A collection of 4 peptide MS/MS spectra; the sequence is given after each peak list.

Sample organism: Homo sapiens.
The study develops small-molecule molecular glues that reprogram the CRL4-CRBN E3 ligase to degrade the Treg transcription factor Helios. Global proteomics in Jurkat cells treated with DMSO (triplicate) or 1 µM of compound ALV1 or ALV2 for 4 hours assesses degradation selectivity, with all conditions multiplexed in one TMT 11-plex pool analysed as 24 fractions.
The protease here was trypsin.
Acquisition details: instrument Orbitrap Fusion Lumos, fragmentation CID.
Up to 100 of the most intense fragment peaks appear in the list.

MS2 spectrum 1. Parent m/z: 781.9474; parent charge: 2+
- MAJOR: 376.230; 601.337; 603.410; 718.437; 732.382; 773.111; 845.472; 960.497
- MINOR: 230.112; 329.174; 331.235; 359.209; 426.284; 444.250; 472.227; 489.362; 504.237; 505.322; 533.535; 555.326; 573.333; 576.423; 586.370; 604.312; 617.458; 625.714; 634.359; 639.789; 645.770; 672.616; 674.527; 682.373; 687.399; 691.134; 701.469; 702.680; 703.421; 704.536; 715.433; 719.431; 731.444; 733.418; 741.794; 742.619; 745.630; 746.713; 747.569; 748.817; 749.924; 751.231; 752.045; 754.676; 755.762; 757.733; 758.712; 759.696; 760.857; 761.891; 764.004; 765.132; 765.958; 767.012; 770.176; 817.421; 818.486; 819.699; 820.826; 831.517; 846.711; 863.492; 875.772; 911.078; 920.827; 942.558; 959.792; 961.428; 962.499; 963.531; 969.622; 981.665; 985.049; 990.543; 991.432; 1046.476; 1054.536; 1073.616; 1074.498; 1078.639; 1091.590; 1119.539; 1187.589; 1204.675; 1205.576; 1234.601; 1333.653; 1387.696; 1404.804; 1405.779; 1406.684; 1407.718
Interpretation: [TMT6plex]-EIEMLN[Deamidated]NLK[TMT6plex] (0.99)
Calculated mass: 1561.8791 Da
Mass error: +0.7 ppm
Explained intensity: 50%
From protein: Dedicator of cytokinesis protein 2 (DOCK2, Q92608)
Species: Homo sapiens
Peak identities:
b1	359.209
y2	489.362
a3	573.333
y3-17	586.370
b3	601.337
y3	603.410
y4	718.437
y4+i	719.431
b4	732.382
y5	831.517
b5	845.472
b6	960.497
y7-18	1073.616
b7	1074.498
y7	1091.590
b8	1187.589
y8	1204.675

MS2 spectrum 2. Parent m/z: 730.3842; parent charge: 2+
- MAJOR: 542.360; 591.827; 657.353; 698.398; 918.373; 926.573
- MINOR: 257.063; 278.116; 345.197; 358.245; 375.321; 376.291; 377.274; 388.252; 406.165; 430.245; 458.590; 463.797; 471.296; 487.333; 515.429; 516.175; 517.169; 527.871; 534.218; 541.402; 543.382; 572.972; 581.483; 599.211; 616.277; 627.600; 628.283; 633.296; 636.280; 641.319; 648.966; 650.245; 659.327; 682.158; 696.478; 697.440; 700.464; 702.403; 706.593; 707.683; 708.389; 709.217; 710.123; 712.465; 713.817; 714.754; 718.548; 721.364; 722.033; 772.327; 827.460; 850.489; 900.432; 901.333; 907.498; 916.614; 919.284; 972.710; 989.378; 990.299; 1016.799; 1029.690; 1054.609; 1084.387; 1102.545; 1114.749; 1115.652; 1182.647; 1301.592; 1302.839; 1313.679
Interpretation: [TMT6plex]-QLAPGMVQQMQ (0.99)
Calculated mass: 1458.7526 Da
Mass error: +0.9 ppm
Explained intensity: 36%
From protein: DnaJ homolog subfamily A member 2 (DNAJA2, O60884)
Species: Homo sapiens
Peak identities:
y2	278.116
y3	406.165
b2	471.296
y4	534.218
b3	542.360
y5-17	616.277
y5	633.296
prec-18^2	721.364
b6	827.460
b8	1054.609
y10	1102.545
b9	1182.647
b10	1313.679

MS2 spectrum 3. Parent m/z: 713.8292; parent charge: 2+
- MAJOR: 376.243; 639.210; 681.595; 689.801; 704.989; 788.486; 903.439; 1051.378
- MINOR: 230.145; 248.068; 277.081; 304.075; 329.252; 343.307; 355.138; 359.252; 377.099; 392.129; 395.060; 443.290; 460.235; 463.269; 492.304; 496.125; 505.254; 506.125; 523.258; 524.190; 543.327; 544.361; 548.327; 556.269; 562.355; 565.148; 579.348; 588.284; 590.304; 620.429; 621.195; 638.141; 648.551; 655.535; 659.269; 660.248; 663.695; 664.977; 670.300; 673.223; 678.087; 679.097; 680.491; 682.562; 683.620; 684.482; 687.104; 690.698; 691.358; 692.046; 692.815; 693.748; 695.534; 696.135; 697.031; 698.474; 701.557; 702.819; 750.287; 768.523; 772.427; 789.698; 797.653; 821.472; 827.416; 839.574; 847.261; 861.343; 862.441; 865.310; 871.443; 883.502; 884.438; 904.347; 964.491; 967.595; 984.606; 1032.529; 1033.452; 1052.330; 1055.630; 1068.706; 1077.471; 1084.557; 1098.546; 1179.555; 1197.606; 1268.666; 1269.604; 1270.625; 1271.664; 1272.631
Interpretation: SC[Carbamidomethyl]FEDPEWK[TMT6plex] (0.99)
Calculated mass: 1425.6438 Da
Mass error: +0.1 ppm
Explained intensity: 24%
From protein: Myb-binding protein 1A (MYBBP1A, Q9BQG0)
Species: Homo sapiens
Peak identities:
b2	248.068
y1-17	359.252
b4	524.190
y2	562.355
y7^2	590.304
b5-18	621.195
b5	639.210
y8^2	670.300
b7-18	847.261
b7	865.310
y6	1032.529
b8	1051.378
y7	1179.555

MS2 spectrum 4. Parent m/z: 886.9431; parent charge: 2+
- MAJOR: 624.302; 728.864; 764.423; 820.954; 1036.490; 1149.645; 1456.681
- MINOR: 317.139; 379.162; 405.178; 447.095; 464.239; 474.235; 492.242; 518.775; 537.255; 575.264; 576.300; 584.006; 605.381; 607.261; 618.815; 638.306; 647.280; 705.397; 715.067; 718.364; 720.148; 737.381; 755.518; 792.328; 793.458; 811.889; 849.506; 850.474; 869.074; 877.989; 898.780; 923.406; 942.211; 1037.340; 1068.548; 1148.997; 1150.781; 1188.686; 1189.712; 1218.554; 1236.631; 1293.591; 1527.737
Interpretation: [TMT6plex]-SQMESMLISGYALN (0.99)
Calculated mass: 1771.8687 Da
Mass error: +1.6 ppm
Explained intensity: 24%
From protein: T-complex protein 1 subunit alpha (TCP1, P17987)
Species: Homo sapiens
Peak identities:
int(SGYA)	379.162
y5	537.255
b3	576.300
y6-17	607.261
y6	624.302
y7	737.381
y8	850.474
b6	923.406
b7	1036.490
y10	1068.548
b9	1236.631
b10	1293.591
b11	1456.681
b12	1527.737